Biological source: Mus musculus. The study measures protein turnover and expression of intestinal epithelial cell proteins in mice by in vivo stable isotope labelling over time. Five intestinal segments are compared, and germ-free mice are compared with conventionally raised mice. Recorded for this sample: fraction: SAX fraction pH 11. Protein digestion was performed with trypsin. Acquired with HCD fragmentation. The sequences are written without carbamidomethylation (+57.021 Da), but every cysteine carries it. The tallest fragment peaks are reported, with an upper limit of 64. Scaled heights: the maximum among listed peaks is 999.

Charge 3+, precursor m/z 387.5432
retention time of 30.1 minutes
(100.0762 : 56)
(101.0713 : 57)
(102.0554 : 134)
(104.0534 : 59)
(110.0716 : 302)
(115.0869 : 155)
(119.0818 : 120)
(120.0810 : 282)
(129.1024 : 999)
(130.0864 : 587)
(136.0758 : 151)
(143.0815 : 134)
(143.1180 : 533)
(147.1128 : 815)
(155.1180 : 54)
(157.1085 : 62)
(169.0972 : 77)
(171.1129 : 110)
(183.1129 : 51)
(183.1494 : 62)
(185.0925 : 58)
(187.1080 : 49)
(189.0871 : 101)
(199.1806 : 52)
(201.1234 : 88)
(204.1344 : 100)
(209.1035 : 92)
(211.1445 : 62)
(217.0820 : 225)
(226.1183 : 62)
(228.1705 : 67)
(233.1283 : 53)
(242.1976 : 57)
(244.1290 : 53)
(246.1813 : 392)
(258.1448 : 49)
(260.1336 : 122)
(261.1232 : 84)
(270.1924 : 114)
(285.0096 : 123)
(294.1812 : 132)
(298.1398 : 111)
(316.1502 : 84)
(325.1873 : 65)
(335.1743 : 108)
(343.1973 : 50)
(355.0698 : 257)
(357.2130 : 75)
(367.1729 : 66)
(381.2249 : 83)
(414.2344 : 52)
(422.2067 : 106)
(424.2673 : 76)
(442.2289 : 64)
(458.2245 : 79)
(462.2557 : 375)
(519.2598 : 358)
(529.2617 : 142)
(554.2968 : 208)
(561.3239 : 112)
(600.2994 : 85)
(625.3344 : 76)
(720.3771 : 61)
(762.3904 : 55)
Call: DKVDAAVSEVK, probability 99%
Mods: none | Chemical formula: C49H85N13O19 | Bonds covered: 8 of 10 | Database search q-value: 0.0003 | Source protein: Receptor-interacting serine/threonine-protein kinase 3 (Ripk3, Q9QZL0) | Species: Mus musculus
Labelled peaks: imm E = 102.0554 | y1-H2O = 129.1024 | y1-NH3 = 130.0864 | y1 = 147.1128 | b2-H2O = 226.1183 | y2-H2O = 228.1705 | b2 = 244.1290 | y2 = 246.1813 | AVS internal = 258.1448 | VSE-H2O internal = 298.1398 | VSE internal = 316.1502 | b3-H2O = 325.1873 | b3 = 343.1973 | y3-H2O = 357.2130 | KVDA internal = 414.2344 | b4 = 458.2245 | y4 = 462.2557 | b5 = 529.2617 | y5 = 561.3239 | b6 = 600.2994